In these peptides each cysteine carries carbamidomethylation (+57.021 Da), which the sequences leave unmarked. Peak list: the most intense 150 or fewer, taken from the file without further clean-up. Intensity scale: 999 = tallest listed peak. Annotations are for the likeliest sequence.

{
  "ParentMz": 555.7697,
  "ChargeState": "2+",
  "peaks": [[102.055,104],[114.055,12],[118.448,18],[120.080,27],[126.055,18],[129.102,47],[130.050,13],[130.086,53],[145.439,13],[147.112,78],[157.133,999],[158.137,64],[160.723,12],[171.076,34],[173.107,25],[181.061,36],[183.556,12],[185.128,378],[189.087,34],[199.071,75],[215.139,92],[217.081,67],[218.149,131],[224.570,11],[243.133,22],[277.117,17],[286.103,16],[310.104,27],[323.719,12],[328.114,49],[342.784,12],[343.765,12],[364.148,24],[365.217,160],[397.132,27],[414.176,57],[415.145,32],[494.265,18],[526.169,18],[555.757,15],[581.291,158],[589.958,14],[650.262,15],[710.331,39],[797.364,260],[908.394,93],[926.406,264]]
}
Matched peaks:
ion	m/z
y1 +K	147.112
y2 +A	218.149
y3 +F	365.217
y5 +SE	581.291
y6 +E	710.331
y7 +S	797.364
y8 +E	926.406
b2 +AL	185.128
y1-H2O	129.102
y1-NH3	130.086
y8-H2O	908.394
a2	157.133
ES-CO internal	189.087
ES-H2O internal	199.071
LE-CO internal	215.139
ES internal	217.081
LE internal	243.133
EF internal	277.117
SEF internal	364.148
imm. E	102.055
imm. F	120.080
a2 iso1	158.137
Likeliest peptide: ALESESEFAK (99%)
Modified residues: none
Calculated mass: 1109.5241 Da
Neutral mass: 1109.525 Da

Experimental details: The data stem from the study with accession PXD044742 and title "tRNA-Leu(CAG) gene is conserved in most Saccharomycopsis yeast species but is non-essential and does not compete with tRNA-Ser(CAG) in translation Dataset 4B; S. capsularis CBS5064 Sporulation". Sampled organism(s): Saccharomycopsis capsularis. The study asks whether the conserved tRNA-Leu(CAG) gene of Saccharomycopsis yeasts causes CUG codons to be read as leucine as well as serine, particularly in meiosis and sporulation genes. This dataset holds shotgun proteomics of sporulating Saccharomycopsis capsularis strain CBS 5064 cultures, searched for CUG-site amino acid identity. Sample details: strain: CBS 5064; material: cells; treatment: sporulation conditions; medium: YM agar; time: 24 days at 25 °C. The peptides come from proteins digested with trypsin. What were the spectra measured on? Q Exactive. The software merged each recognised isotope cluster into one peak at charge 1.